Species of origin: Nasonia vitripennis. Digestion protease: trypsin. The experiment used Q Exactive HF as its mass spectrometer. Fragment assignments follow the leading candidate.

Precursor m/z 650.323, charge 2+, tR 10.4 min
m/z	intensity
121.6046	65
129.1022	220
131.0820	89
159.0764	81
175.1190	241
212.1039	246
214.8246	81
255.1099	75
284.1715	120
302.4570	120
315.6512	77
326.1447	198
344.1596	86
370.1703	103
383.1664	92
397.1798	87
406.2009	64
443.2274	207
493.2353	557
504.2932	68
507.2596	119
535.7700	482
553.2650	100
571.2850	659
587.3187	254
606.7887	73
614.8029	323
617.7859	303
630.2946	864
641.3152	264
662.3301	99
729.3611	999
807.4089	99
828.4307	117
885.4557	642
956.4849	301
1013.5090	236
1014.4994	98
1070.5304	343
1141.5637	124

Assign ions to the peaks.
[(729.3611, "y7"), (630.2946, "y6"), (571.2850, "b8"), (885.4557, "y9"), (493.2353, "y5"), (535.7700, "y12^2"), (1070.5304, "y12"), (614.8029, "y14^2"), (956.4849, "y10"), (641.3152, "parent-H2O^2"), (212.1039, "b3-H2O"), (175.1190, "y1"), (1013.5090, "y11"), (443.2274, "y9^2"), (326.1447, "b5-H2O"), (1141.5637, "y13"), (507.2596, "y11^2"), (828.4307, "y8"), (553.2650, "b8-H2O"), (807.4089, "b10"), (131.0820, "a2"), (397.1798, "b6-H2O"), (344.1596, "b5"), (159.0764, "b2"), (406.2009, "y4")]

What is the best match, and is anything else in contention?
ASAGGAGVVHSSSGR 0.99